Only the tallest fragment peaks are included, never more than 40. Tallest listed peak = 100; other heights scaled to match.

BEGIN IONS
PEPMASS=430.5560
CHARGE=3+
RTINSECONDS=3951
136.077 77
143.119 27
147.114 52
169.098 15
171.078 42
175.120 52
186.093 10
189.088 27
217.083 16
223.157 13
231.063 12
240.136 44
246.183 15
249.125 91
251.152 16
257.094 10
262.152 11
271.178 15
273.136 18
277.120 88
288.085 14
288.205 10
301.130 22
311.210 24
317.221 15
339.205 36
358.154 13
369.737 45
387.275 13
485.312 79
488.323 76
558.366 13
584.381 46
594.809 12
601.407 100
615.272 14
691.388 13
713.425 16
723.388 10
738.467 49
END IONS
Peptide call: TDDGYHLTVLR, probability 0.99
PTMs: none
Chemical formula: C56H88N16O19
Intensity explained: 51%
Bonds covered: 8 of 10
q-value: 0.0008
Taxon: Bombyx mori
Peptide ends: one end was not made by the enzyme
Order not shown by the fragments: D3-Y5
Annotation:
* 175.120 = y1
* 288.205 = y2
* 387.275 = y3
* 488.323 = y4
* 601.407 = y5
* 738.467 = y6
* 369.737 = y6++
* 594.809 = y10++
* 217.083 = b2
* 271.178 = y2-NH3
* 584.381 = y5-NH3
* 189.088 = a2
* 223.157 = internal-HL-CO
* 231.063 = internal-DD
* 251.152 = internal-HL
* 273.136 = internal-YH-CO
* 288.085 = internal-DDG
* 301.130 = internal-YH
* 358.154 = internal-GYH
* 136.077 = imm(Y)

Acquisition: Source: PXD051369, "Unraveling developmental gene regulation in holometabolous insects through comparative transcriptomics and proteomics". The sample comes from Bombyx mori. Sample details: material: whole animal; time: egg, freshly laid (white); stage: egg. The proteins were cleaved with trypsin. Spectra from Orbitrap Exploris 480, fragmentation method HCD.